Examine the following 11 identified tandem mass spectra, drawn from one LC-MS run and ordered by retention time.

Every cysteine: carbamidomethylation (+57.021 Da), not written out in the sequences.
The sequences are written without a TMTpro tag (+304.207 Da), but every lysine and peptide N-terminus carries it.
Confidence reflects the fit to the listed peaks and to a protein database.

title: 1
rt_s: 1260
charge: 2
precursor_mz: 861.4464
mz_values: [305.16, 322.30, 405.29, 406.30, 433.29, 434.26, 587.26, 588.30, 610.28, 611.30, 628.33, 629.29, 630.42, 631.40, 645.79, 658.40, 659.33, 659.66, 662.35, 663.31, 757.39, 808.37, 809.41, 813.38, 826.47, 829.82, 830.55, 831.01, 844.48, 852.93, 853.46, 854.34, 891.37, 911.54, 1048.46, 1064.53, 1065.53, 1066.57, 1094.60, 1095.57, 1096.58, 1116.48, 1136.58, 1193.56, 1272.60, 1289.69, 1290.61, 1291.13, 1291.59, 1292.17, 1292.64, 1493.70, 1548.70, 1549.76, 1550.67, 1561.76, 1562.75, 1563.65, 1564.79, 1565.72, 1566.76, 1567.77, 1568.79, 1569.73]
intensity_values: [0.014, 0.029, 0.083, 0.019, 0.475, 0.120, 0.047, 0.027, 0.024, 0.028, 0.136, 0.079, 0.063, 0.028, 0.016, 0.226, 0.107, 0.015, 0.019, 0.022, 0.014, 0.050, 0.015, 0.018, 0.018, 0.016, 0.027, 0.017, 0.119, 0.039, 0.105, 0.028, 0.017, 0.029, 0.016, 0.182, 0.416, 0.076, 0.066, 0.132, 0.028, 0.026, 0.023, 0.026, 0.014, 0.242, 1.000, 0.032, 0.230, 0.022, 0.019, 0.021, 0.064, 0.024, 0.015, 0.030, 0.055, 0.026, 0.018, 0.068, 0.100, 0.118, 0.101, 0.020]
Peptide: QPGAPGGPQPPGSDR (prob. 90%)
Modifications: only the fixed ones
Precursor error: -2.0 ppm
Matched intensity: 35%
Cleavages seen: 6 of 14
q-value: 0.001
Observed mass: 1720.878 Da
Order taken from the database: P2-G3, P5-G7, P8-Q9, G12-R15
Fragment matches: 405.29: a1 | 433.29: b1 | 434.26: y4 | 587.26: b3 | 610.28: y6-H2O | 611.30: y6-NH3 | 628.33: y6 | 658.40: b4 | 659.33: b4 13C | 853.46: y8 | 854.34: y8 13C | 1064.53: y11 | 1094.60: b9 | 1289.69: y14

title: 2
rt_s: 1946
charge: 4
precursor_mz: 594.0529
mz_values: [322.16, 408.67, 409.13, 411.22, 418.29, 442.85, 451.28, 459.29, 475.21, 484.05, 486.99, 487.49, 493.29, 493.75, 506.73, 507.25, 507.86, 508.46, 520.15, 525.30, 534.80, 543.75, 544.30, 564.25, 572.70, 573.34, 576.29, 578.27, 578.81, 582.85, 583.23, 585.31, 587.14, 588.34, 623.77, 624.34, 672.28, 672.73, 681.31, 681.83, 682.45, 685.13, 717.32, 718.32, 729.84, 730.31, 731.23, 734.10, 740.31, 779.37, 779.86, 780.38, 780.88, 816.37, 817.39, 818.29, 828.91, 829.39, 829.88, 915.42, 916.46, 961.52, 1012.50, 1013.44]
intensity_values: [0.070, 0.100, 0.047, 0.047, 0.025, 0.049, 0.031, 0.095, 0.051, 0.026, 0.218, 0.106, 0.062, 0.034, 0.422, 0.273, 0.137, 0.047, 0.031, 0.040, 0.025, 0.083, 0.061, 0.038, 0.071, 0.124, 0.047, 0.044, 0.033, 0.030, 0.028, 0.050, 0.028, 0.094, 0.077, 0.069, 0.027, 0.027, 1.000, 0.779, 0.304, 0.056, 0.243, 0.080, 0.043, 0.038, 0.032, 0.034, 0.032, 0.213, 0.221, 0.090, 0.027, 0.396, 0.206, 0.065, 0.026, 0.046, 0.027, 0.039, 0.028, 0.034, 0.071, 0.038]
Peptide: RPPSAATTCDPVVEEHFR (prob. 99%)
Modifications: only the fixed ones
Precursor error: -1.8 ppm
Matched intensity: 48%
Cleavages seen: 9 of 17
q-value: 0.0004
Observed mass: 2372.182 Da
Order taken from the database: R1-T8, F17-R18
Fragment matches: 322.16: y2 | 408.67: y6++ | 459.29: y3 | 506.73: y8++ | 543.75: b8++ | 564.25: y9++ | 588.34: y4 | 623.77: b9++ | 681.31: b10++ | 717.32: y5 | 718.32: y5 13C | 729.84: b11++ | 779.86: b12++ | 816.37: y6 | 817.39: y6 13C | 828.91: b13++ | 915.42: y7 | 916.46: y7 13C | 1012.50: y8 | 1013.44: y8 13C

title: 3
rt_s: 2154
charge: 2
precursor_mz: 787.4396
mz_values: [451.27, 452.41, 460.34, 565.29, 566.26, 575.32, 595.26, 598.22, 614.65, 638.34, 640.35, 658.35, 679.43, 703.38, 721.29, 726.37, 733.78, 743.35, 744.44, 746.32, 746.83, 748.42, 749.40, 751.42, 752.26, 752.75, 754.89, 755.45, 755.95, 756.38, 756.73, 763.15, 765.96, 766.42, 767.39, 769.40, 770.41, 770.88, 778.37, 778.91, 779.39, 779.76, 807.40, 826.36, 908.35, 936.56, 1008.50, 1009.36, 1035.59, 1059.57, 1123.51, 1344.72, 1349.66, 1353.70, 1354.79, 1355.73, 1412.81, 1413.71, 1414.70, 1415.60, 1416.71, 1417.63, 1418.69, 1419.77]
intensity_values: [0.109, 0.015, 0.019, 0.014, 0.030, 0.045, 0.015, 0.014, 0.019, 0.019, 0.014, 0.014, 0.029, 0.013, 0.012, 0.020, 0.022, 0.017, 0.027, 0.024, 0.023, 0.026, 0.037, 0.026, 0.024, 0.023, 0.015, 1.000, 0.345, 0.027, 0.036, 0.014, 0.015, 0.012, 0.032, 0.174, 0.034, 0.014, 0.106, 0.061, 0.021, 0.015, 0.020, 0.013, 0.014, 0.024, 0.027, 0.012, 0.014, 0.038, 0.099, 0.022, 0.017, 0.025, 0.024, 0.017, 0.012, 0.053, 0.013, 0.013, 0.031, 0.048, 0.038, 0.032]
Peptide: SM[Oxidation]VEQLDK (prob. 90%)
Modifications: oxidation on M2
Precursor error: -2.0 ppm
Matched intensity: 16%
Cleavages seen: 5 of 7
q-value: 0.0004
Observed mass: 1572.865 Da
Order taken from the database: S1-V3
Fragment matches: 451.27: y1 | 452.41: y1 13C | 566.26: y2 | 679.43: y3 | 749.40: b4-H2O | 767.39: b4 | 778.37: precursor-H2O++ | 936.56: y5 | 1008.50: b6 | 1009.36: b6 13C | 1123.51: b7

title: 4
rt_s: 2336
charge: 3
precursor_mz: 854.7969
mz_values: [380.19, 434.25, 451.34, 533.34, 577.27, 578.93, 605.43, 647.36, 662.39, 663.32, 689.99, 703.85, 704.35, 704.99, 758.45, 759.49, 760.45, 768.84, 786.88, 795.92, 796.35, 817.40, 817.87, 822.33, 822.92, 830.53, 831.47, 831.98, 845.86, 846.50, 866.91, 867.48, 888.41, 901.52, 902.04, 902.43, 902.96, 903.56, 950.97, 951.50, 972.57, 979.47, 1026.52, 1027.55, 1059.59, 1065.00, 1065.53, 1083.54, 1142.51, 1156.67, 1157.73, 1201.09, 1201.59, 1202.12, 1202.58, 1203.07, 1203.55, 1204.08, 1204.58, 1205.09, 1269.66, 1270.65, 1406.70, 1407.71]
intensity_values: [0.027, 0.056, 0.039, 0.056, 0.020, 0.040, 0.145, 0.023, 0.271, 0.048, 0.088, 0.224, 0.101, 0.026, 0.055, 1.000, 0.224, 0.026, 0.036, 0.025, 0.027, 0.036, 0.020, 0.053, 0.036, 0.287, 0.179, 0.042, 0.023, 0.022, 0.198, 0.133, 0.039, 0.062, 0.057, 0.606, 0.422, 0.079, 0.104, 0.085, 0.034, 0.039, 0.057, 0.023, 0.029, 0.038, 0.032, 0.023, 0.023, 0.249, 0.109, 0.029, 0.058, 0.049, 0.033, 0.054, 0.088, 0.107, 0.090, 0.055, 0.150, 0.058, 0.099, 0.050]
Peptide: EVEPAPVGGEHPSAAAPGPGK (prob. 99%)
Modifications: only the fixed ones
Precursor error: -1.8 ppm
Matched intensity: 63%
Cleavages seen: 12 of 20
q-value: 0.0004
Observed mass: 2561.369 Da
Order taken from the database: E3-V7, G9-E10, A16-G18, P19-G20
Fragment matches: 434.25: b1 | 451.34: y1 | 533.34: b2 | 578.93: y10++ | 605.43: y3 | 647.36: y11++ | 662.39: y4 or b3 | 703.85: b11++ | 759.49: y5 or b4 | 768.84: y14++ | 786.88: b13-H2O++ | 795.92: b13++ | 830.53: y6 | 866.91: y16++ or b15++ | 901.52: y7 | 902.43: b16++ or y17++ | 950.97: b17++ or y18++ | 972.57: y8 | 979.47: b18++ | 1026.52: b7 | 1027.55: b7 13C | 1059.59: y9 | 1065.00: y20++ | 1083.54: b8 | 1156.67: y10 | 1157.73: y10 13C | 1269.66: b10 | 1270.65: b10 13C | 1406.70: b11 | 1407.71: b11 13C

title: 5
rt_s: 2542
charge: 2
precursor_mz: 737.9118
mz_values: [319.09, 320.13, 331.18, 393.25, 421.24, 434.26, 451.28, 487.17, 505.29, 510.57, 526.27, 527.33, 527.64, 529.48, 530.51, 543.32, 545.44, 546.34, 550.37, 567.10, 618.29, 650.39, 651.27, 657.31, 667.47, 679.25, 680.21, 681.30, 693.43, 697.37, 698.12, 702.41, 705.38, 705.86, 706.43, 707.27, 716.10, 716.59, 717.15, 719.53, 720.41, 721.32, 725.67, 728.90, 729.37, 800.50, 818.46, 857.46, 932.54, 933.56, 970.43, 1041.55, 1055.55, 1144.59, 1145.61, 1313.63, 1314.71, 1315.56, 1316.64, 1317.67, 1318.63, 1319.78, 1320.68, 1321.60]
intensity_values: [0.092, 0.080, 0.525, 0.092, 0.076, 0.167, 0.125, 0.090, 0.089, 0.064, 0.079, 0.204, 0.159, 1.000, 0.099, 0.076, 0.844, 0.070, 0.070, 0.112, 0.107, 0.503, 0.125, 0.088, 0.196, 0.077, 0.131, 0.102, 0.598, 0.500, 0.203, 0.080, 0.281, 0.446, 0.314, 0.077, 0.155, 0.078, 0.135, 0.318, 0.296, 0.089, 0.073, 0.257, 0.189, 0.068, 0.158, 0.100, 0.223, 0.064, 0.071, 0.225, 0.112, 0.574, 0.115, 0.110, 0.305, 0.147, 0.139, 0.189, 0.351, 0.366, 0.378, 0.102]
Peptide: EALTVNPDGVR (prob. 99%)
Modifications: only the fixed ones
Precursor error: -1.5 ppm
Matched intensity: 25%
Cleavages seen: 7 of 10
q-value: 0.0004
Observed mass: 1473.809 Da
Order taken from the database: P7-D8, G9-R11
Fragment matches: 331.18: y3 | 434.26: b1 | 505.29: b2 | 526.27: y5-NH3 | 543.32: y5 | 618.29: b3 | 657.31: y6 | 702.41: b4-NH3 | 719.53: b4 | 728.90: precursor-H2O++ | 800.50: b5-H2O | 818.46: b5 | 857.46: y8 | 932.54: b6 | 933.56: b6 13C | 970.43: y9 | 1041.55: y10 | 1144.59: b8 | 1145.61: b8 13C

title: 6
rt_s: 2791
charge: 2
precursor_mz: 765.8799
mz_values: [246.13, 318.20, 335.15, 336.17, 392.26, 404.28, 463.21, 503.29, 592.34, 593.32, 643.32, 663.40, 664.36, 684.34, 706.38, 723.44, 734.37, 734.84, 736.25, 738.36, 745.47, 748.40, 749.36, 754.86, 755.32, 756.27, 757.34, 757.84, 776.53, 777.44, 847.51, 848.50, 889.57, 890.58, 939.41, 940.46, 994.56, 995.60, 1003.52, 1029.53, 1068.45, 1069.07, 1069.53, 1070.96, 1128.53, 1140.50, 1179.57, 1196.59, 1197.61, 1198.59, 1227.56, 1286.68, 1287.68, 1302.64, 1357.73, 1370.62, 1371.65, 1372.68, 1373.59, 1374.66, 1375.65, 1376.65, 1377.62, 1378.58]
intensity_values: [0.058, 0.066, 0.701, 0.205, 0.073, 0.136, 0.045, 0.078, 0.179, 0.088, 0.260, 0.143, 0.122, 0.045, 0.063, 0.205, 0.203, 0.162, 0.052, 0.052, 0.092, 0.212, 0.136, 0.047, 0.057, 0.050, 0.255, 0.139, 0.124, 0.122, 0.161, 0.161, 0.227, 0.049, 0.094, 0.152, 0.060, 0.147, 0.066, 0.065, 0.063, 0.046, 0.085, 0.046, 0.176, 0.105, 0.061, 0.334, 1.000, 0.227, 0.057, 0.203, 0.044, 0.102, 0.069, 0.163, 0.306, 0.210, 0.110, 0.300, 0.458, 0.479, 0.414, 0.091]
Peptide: SAEALAFSDCR (prob. 99%)
Modifications: only the fixed ones
Precursor error: -1.1 ppm
Matched intensity: 22%
Cleavages seen: 8 of 10
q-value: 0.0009
Observed mass: 1529.745 Da
Order taken from the database: S8-D9, C10-R11
Fragment matches: 318.20: y2-NH3 | 335.15: y2 | 392.26: b1 | 463.21: b2 | 592.34: b3 | 593.32: b3 13C | 663.40: b4 | 684.34: y5 | 738.36: y6-NH3 | 755.32: y6 | 776.53: b5 | 847.51: b6 | 939.41: y8 | 994.56: b7 | 1068.45: y9 | 1179.57: b9-NH3 | 1196.59: b9

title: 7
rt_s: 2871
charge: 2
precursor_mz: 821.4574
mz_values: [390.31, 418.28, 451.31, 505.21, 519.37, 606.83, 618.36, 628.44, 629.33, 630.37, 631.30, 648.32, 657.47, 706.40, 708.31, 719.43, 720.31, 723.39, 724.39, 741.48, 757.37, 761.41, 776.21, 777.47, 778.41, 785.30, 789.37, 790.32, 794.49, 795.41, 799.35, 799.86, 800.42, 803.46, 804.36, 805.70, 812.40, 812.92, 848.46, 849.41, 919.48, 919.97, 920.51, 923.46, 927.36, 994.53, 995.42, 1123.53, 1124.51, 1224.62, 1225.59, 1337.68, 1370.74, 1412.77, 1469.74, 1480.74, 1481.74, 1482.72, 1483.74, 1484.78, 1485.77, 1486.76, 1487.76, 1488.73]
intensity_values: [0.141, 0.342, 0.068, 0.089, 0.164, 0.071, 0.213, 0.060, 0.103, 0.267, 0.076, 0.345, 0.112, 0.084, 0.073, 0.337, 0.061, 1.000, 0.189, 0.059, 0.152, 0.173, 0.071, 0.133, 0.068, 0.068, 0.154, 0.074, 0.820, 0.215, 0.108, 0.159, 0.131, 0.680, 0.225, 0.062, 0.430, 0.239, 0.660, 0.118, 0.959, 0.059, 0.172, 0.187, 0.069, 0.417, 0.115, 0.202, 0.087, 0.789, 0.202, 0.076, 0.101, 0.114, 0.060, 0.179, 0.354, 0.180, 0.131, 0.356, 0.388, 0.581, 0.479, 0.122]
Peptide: LTEAEAPPSVAPR (prob. 99%)
Modifications: only the fixed ones
Precursor error: -3.4 ppm
Matched intensity: 56%
Cleavages seen: 7 of 12
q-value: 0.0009
Observed mass: 1640.900 Da
Order taken from the database: P7-A11, P12-R13
Fragment matches: 390.31: a1 | 418.28: b1 | 519.37: b2 | 630.37: b3-H2O | 648.32: b3 | 706.40: y7-NH3 | 719.43: b4 | 720.31: b4 13C | 723.39: y7 | 724.39: y7 13C | 777.47: y8-NH3 | 778.41: y8-NH3 13C | 794.49: y8 | 795.41: y8 13C | 812.40: precursor-H2O++ | 848.46: b5 | 849.41: b5 13C | 919.48: b6 | 923.46: y9 | 994.53: y10 | 995.42: y10 13C | 1123.53: y11 | 1124.51: y11 13C | 1224.62: y12 | 1225.59: y12 13C | 1370.74: b11

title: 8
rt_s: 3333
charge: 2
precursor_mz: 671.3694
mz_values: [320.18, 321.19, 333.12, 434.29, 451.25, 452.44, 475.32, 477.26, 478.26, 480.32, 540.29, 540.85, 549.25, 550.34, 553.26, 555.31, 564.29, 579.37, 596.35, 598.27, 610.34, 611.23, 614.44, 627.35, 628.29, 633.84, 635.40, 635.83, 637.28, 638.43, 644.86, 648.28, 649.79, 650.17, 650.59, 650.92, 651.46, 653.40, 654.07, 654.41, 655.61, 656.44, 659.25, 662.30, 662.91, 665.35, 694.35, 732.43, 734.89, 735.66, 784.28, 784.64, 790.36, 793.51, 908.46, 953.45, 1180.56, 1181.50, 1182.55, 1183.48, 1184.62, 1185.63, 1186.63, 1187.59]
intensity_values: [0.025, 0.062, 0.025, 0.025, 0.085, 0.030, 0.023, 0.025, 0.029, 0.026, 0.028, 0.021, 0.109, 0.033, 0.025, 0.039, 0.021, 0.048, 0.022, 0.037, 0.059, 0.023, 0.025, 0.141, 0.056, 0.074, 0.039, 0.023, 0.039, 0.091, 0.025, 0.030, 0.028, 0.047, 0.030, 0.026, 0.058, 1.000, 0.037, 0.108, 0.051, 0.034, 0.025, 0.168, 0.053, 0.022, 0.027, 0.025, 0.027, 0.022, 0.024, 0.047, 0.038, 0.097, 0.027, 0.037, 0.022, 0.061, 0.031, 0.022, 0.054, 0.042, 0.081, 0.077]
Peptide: EDVAAYITR (prob. 90%)
Modifications: only the fixed ones
Precursor error: -1.4 ppm
Matched intensity: 16%
Cleavages seen: 5 of 8
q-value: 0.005
Observed mass: 1340.724 Da
Order taken from the database: I7-R9
Fragment matches: 434.29: b1 | 549.25: b2 | 550.34: b2 13C | 648.28: b3 | 662.30: precursor-H2O++ | 694.35: y6 | 790.36: b5 | 793.51: y7 | 908.46: y8 | 953.45: b6

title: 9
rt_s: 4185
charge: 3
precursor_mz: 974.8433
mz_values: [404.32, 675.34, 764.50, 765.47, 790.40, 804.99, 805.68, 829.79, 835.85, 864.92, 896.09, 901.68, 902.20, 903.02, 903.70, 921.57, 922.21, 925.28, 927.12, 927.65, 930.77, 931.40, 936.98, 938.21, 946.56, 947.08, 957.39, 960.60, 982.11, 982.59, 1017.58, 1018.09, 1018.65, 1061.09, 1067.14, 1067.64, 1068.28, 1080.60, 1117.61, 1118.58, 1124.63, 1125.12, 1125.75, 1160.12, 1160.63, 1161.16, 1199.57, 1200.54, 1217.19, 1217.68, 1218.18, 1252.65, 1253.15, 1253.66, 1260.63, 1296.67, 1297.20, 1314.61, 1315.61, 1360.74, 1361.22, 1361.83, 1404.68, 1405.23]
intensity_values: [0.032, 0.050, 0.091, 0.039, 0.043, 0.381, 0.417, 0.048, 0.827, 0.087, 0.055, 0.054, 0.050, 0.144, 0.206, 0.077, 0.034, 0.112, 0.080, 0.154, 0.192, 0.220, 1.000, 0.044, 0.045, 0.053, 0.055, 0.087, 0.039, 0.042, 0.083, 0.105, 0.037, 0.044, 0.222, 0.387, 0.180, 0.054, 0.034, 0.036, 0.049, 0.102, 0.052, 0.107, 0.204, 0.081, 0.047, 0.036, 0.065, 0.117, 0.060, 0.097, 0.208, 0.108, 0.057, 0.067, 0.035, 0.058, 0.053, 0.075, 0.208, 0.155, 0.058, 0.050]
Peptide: VGDSTPVSEKPVSAAVDANASESP (prob. 99%)
Modifications: only the fixed ones
Precursor error: -1.2 ppm
Matched intensity: 26%
Cleavages seen: 13 of 23
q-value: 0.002
Observed mass: 2921.508 Da
Order taken from the database: G2-T5, P6-K10, S21-E22, S23-P24
Fragment matches: 404.32: b1 | 675.34: y7 | 764.50: b5 | 765.47: b5 13C | 790.40: y8 | 804.99: b10++ | 903.02: b12++ | 946.56: b13++ | 960.60: y10 or b7 | 1017.58: b15++ | 1067.14: b16++ | 1118.58: y12 | 1125.12: b17++ | 1160.63: b18++ | 1217.19: b19++ | 1217.68: y13 | 1253.15: b20++ | 1314.61: y14 | 1315.61: y14 13C | 1360.74: b22++

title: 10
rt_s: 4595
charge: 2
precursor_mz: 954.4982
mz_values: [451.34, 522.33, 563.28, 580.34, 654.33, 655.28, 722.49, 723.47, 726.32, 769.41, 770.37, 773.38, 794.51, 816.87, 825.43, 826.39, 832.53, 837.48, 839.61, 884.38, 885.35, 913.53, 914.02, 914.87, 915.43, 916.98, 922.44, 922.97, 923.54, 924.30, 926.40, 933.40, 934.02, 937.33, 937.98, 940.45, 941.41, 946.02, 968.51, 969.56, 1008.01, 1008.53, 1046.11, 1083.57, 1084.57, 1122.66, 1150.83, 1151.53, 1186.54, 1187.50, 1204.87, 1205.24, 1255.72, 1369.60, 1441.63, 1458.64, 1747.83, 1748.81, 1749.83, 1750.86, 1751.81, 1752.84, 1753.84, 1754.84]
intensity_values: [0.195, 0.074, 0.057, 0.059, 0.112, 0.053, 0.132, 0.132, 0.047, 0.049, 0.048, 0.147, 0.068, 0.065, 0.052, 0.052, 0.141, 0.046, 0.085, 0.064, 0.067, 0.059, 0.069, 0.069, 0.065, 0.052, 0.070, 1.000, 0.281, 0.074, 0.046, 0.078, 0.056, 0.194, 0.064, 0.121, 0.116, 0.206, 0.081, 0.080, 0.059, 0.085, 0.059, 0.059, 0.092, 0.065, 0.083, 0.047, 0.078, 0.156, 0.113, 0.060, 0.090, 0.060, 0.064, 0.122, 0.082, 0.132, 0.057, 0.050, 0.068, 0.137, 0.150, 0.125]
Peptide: YEEVDMDSLAK (prob. 90%)
Modifications: only the fixed ones
Precursor error: -1.3 ppm
Matched intensity: 16%
Cleavages seen: 7 of 10
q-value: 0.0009
Observed mass: 1906.982 Da
Order taken from the database: Y1-E3, S8-L9
Fragment matches: 451.34: y1 | 522.33: y2 | 722.49: y4 | 726.32: b3 | 825.43: b4 | 837.48: y5 | 922.44: b5-H2O | 940.45: b5 | 968.51: y6 | 1083.57: y7 | 1186.54: b7 | 1255.72: b8-H2O

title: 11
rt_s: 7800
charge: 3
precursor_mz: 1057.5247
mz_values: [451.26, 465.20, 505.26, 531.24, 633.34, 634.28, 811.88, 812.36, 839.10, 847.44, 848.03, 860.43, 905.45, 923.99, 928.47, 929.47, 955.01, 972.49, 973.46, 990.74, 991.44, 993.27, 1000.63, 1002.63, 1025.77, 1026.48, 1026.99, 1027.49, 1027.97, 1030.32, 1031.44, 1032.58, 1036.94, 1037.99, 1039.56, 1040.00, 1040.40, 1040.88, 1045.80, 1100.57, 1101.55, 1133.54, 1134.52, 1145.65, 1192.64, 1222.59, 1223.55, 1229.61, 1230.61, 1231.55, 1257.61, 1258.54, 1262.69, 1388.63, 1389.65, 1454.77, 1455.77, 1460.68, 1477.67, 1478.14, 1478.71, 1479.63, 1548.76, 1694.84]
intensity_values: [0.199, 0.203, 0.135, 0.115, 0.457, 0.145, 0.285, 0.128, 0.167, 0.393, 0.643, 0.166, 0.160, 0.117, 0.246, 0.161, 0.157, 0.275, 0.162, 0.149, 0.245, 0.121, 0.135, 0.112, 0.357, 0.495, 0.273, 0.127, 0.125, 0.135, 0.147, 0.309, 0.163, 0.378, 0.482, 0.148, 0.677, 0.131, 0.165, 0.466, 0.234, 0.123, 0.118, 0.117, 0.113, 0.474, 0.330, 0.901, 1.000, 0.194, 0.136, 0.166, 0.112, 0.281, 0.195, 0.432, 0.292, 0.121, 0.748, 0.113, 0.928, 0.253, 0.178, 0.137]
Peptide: EAQPELQEPQPAAPGTPGGFSEVMGSALA (prob. 90%)
Modifications: only the fixed ones
Precursor error: -1.2 ppm
Matched intensity: 31%
Cleavages seen: 9 of 28
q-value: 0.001
Observed mass: 3169.552 Da
Order taken from the database: E1-A2, P4-L6, P9-Q10, P11-A12, P14-T16, P17-A29
Fragment matches: 505.26: b2 | 531.24: y6-H2O | 633.34: b3 | 634.28: b3 13C | 972.49: b6 | 973.46: b6 13C | 1100.57: b7 | 1101.55: b7 13C | 1222.59: y13 | 1223.55: y13 13C | 1229.61: b8 | 1454.77: b10 | 1455.77: b10 13C | 1477.67: y16 | 1548.76: y17

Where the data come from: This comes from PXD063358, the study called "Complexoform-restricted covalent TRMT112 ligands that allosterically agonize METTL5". Species sampled: Homo sapiens. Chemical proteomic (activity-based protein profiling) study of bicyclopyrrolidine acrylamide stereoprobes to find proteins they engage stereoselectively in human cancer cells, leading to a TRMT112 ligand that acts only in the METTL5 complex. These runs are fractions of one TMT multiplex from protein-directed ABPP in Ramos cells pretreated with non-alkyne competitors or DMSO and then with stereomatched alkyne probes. The sample: strain: Ramos; material: cells; extract: streptavidin enrichment of probe-labelled proteins (protein-directed ABPP); method: TMT multiplex, MS3, Orbitrap; multiplexed conditions: DMSO or competitors FWG-1A, FWG-1B, FWG-2A, FWG-2B (50 µM, 3 h) followed by alkyne probes FWG-3A, FWG-3B, FWG-4A, FWG-4B (10 µM, 1 h); fraction: 05. Digestion protease: trypsin. Fragmentation method: CID. Expect fragment mass errors of up to 0.5 m/z.